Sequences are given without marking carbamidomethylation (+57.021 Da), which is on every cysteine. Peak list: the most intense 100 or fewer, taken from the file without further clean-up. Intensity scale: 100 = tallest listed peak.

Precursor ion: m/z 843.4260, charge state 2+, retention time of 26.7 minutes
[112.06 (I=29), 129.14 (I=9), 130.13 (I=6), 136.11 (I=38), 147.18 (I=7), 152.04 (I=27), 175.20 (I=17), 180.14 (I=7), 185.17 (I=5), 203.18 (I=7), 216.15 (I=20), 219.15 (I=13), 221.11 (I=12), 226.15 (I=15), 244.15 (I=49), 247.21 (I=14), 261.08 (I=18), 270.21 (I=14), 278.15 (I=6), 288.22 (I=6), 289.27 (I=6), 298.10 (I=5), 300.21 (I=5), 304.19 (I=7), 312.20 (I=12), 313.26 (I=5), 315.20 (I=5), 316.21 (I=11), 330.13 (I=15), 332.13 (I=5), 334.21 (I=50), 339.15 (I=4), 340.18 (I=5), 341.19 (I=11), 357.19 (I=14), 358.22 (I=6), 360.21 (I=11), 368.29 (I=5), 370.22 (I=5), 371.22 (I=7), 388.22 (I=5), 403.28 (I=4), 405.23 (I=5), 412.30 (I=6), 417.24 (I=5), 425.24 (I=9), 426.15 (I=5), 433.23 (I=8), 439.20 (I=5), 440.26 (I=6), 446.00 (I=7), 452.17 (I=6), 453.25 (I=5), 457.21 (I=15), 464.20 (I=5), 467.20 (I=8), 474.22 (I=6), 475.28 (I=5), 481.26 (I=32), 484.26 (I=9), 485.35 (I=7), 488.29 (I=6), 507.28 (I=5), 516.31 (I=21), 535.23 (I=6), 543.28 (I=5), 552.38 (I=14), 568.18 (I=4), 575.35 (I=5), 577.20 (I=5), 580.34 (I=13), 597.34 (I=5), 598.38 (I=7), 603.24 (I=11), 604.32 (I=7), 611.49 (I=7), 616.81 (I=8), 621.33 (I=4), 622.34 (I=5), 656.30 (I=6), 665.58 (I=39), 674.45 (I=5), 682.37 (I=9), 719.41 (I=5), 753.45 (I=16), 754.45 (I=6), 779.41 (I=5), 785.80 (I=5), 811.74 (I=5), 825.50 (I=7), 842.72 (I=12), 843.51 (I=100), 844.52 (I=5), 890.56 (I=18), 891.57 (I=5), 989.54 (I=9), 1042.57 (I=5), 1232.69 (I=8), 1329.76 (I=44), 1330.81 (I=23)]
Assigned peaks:
175.20 → y1
216.15 → a2
226.15 → b2-H2O
244.15 → b2
270.21 → y2-H2O
288.22 → y2
339.15 → b3-H2O
340.18 → b3-NH3
357.19 → b3
425.24 → y3
446.00 → y7 2+
611.49 → y4
665.58 → y12 2+
682.37 → y5
753.45 → y6
754.45 → y6 isotope
779.41 → b8-NH3
890.56 → y7
891.57 → y7 isotope
989.54 → y8
1232.69 → y11
1329.76 → y12
1330.81 → y12 isotope
Suggested sequence: NELPGGEVHAAWHLR
Assignment confidence: high
Theoretical neutral mass: 1684.8434 Da
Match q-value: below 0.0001
Order not shown by the fragments: N1-E2, G5-E7

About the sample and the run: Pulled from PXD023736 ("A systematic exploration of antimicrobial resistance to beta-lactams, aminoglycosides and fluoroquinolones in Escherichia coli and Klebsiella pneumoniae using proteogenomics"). This one is from Escherichia coli. Overnight Mueller-Hinton II broth cultures pelleted; lysis in deoxycholate buffer with heat and sonication, reduction, alkylation, acetone precipitation, trypsin digestion; nano-LC C18 90-min gradient, Orbitrap Fusion Lumos DDA, HCD with ion trap MS/MS. Protein digestion was performed with trypsin. Acquired on Orbitrap Fusion Lumos with HCD. MS2 resolution: low (0.5 m/z tolerance).